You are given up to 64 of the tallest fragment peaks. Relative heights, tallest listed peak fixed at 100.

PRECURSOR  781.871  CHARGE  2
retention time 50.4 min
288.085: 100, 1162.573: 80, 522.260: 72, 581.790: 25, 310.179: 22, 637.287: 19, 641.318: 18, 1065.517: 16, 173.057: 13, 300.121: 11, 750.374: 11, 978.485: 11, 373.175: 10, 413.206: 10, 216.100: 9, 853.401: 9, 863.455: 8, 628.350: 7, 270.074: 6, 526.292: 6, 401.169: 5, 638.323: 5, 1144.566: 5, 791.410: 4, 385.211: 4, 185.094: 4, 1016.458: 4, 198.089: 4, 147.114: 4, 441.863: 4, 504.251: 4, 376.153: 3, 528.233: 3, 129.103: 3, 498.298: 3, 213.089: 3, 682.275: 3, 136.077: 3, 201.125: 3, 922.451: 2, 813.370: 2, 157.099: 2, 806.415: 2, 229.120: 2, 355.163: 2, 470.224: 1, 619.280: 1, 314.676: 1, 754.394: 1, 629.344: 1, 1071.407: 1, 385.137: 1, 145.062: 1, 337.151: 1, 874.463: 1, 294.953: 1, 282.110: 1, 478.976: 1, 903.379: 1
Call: DGDLPSDLIDPDYK
How sure: secure, 99%
Close rivals: none close
Modified residues: none | Monoisotopic mass: 1561.7148 Da | Cleavages seen: 11 of 13 | From protein: Protein phosphatase 1 regulatory subunit 27 (PPP1R27, Q86WC6) | Taxon: Homo sapiens | Observed mass: 1561.727 Da | Order not fixed by the main ion series: D1-G2, P11-D12
What each peak is:
m/z 129.103: y1-H2O
m/z 136.077: imm(Y)
m/z 145.062: a2
m/z 147.114: y1
m/z 157.099: internal-PS-CO
m/z 173.057: b2
m/z 185.094: internal-PS
m/z 201.125: internal-DL-CO
m/z 213.089: internal-DP
m/z 229.120: internal-DL
m/z 270.074: b3-H2O
m/z 282.110: internal-PSD-H2O
m/z 288.085: b3
m/z 300.121: internal-PSD
m/z 310.179: y2
m/z 373.175: a4
m/z 376.153: internal-PDY
m/z 401.169: b4
m/z 413.206: internal-DLPS
m/z 504.251: y4-H2O
m/z 522.260: y4
m/z 526.292: internal-PSDLI
m/z 581.790: y10++
m/z 619.280: y5-H2O
m/z 637.287: y5
m/z 641.318: internal-PSDLID
m/z 682.275: b7-H2O
m/z 750.374: y6
m/z 813.370: b8
m/z 863.455: y7
m/z 978.485: y8
m/z 1065.517: y9
m/z 1144.566: y10-H2O
m/z 1162.573: y10

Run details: Sampled organism(s): Homo sapiens. The fragmentation method was HCD.